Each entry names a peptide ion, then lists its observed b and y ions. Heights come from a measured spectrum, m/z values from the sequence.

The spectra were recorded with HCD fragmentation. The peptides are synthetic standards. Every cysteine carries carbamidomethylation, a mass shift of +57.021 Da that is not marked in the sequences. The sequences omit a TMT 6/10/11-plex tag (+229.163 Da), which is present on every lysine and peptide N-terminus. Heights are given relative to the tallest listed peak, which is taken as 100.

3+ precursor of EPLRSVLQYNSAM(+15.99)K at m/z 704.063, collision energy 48
359.213|100 b1
363.229|22 b4^2
376.276|45 y1
406.745|11 b5^2
456.266|28 b2
512.821|7 b7^2
569.350|24 b3
576.851|21 b8^2
658.382|4 b9^2
715.404|10 b10^2
725.451|3 b4
758.920|2 b11^2
812.483|2 b5
911.551|4 b6
1024.635|3 b7
1152.694|3 b8

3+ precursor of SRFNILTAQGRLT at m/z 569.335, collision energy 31
120.066|14 y1
233.150|14 y2
237.155|20 b2^2
287.669|4 y5^2
310.690|6 b3^2
323.188|4 y6^2
367.711|33 b4^2
373.711|6 y7^2
424.253|39 b5^2
446.272|27 y4
480.795|92 b6^2
531.319|49 b7^2
566.837|55 b8^2
574.331|37 y5
630.867|45 b9^2
645.368|55 y6
659.377|14 b10^2
695.402|4 y12^2
746.416|100 y7
847.499|6 b5
859.500|35 y8
972.584|6 y9
1086.627|4 y10

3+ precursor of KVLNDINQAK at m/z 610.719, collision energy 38
294.218|6 b1^2
343.752|9 b2^2
376.276|17 y1
400.294|8 b3^2
447.313|20 y2
457.315|7 b4^2
514.829|100 b5^2
571.371|11 b6^2
575.371|10 y3
587.428|3 b1
628.392|14 b7^2
686.497|2 b2
689.414|20 y4
692.422|8 b8^2
727.940|2 b9^2
799.581|1 b3
802.498|10 y5
913.624|2 b4
917.525|3 y6
1028.651|7 b5
1031.568|3 y7
1141.734|2 b6
1144.652|2 y8
1243.721|2 y9
1255.777|2 b7

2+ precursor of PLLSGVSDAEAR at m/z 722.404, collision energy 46
175.119|83 y1
246.156|100 y2
327.223|7 b1
375.199|6 y3
440.307|52 b2
446.236|72 y4
553.391|27 b3
561.263|5 y5
640.423|19 b4
648.295|5 y6
697.445|41 b5
747.363|2 y7
796.513|9 b6
804.385|8 y8
883.545|3 b7
891.417|9 y9
998.572|15 b8
1004.501|8 y10
1069.609|2 b9
1117.585|2 y11

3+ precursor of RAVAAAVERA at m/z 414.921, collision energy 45
193.639|100 b1^2
229.158|33 b2^2
246.156|42 y2
278.692|20 b3^2
314.211|25 b4^2
349.729|88 b5^2
375.199|31 y3
385.248|80 b6^2
386.271|9 b1
434.782|10 b7^2
457.308|7 b2
474.267|95 y4
499.303|16 b8^2
545.304|98 y5
556.377|10 b3
616.341|80 y6
627.414|22 b4
687.378|21 y7
698.451|50 b5
769.488|42 b6
786.447|17 y8
857.484|7 y9

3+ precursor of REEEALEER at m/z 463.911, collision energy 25
175.119|52 y1
193.639|2 b1^2
258.161|5 b2^2
273.648|2 y4^2
304.162|30 y2
322.682|14 b3^2
387.203|14 b4^2
422.722|8 b5^2
433.204|9 y3
479.264|16 b6^2
515.314|2 b2
543.785|74 b7^2
546.288|13 y4
608.306|100 b8^2
617.325|35 y5
746.368|8 y6
875.411|3 y7
957.520|1 b6
1086.563|1 b7

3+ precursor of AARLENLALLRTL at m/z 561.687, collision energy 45
132.102|10 y1
233.150|15 y2
264.676|21 b3^2
301.207|17 b1
321.218|3 b4^2
372.244|25 b2
385.740|22 b5^2
442.761|42 b6^2
499.303|44 b7^2
502.335|28 y4
521.816|2 y9^2
528.346|3 b3
534.822|100 b8^2
591.364|47 b9^2
615.419|23 y5
647.906|15 b10^2
656.409|10 y11^2
686.456|40 y6
691.928|2 y12^2
770.472|2 b5
799.540|13 y7
884.515|7 b6
913.583|13 y8
997.599|7 b7
1042.625|10 y9
1068.636|11 b8
1155.710|7 y10
1181.720|4 b9

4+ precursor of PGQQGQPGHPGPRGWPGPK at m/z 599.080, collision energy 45
237.168|4 y2^2
376.276|57 y1
384.244|66 b2
473.328|41 y2
512.303|100 b3
530.350|30 y3
562.332|16 y8^2
585.320|4 y15^3
590.843|13 y9^2
607.317|13 b10^2
627.403|78 y4
639.369|92 y10^2
640.362|60 b4
697.383|51 b5
707.899|5 y11^2
736.410|9 y12^2
784.936|13 y13^2
813.482|4 y5
825.442|42 b6
870.503|9 y6
979.516|15 b8
1277.732|9 y10

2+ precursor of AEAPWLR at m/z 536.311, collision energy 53
175.119|54 y1
288.203|7 y2
301.207|29 b1
430.250|100 b2
501.287|63 b3
571.335|4 y4
598.340|6 b4
642.372|6 y5
771.415|1 y6
784.419|1 b5